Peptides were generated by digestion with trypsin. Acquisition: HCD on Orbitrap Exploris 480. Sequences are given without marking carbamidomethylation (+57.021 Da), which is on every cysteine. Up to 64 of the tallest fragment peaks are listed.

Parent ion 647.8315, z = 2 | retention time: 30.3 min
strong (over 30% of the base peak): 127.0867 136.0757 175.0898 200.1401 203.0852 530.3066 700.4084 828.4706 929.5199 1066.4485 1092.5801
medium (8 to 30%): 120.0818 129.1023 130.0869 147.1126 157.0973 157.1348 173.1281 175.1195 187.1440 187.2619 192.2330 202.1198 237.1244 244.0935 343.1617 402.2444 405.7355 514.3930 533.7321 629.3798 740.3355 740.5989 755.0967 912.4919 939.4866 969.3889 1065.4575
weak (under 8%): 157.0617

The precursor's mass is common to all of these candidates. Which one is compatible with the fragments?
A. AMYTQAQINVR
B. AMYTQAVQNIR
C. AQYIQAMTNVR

AMYTQAVQNIR, labeled B. Matched fragment ions of the b and y series: 7 for A, 9 for B and 1 for C.

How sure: firm
Peak assignments: 136.0757 (imm(Y)); 700.4084 (y6); 929.5199 (y8); 828.4706 (y7); 175.0898 (a2); 203.0852 (b2); 1092.5801 (y9); 530.3066 (y4); 175.1195 (y1); 629.3798 (y5); 402.2444 (y3); 912.4919 (y8-NH3)